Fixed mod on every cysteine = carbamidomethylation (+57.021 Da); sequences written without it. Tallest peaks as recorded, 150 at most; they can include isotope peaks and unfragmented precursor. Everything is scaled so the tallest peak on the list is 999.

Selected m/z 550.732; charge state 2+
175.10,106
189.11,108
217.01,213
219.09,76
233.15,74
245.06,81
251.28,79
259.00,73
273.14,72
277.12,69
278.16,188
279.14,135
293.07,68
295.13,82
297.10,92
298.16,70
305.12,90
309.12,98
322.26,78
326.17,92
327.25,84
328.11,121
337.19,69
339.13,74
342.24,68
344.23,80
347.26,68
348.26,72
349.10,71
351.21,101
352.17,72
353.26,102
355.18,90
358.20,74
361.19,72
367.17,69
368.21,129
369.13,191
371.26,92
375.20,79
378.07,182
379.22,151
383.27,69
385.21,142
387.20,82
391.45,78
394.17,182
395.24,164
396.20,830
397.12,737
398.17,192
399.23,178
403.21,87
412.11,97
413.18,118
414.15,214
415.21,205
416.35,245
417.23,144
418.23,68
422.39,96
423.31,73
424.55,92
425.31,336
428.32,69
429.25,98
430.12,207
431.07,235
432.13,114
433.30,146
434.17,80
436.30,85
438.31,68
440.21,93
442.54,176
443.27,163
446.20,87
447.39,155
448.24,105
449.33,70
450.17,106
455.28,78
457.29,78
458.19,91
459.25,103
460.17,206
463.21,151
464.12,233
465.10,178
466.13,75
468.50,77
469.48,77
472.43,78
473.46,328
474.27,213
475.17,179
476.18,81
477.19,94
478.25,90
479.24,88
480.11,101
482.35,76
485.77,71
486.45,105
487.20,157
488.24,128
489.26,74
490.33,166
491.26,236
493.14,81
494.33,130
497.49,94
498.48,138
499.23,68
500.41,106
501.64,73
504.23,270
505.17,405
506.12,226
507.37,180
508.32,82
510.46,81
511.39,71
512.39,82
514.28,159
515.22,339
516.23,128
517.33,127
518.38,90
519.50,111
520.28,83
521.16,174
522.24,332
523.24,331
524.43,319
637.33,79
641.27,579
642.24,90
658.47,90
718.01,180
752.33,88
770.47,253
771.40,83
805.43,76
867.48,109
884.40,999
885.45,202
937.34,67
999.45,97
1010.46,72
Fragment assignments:
  278.16 y2+
  425.31 y3+
  641.27 y5+
  770.47 y6+
  884.40 y7+
  999.45 y8+
  217.01 b2+
  460.17 b4+
  805.43 b7-H2O+
  937.34 b8-NH3+
  189.11 a2+
  642.24 y5+ 13C
  771.40 y6+ 13C
  885.45 y7+ 13C
Putative peptide: TDNETDFMK (secure)
Elemental formula: C45H69N11O19S
Monoisotopic mass: 1099.4492 Da
Matched intensity: 16%
Bonds covered: 6 of 8
Taxon: Trypanosoma cruzi
Measured neutral mass: 1099.449 Da
Residues whose order the peaks leave open: T5-D6, M8-K9

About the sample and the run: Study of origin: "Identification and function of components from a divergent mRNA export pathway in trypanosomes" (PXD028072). The sample analysed here came from Trypanosoma cruzi Dm28c. Sample details: strain: Dm28c; genotype: wild type. Peptides were generated by digestion with trypsin. Acquisition was done on LTQ Orbitrap XL ETD. MS2 resolution: low (0.5 m/z tolerance).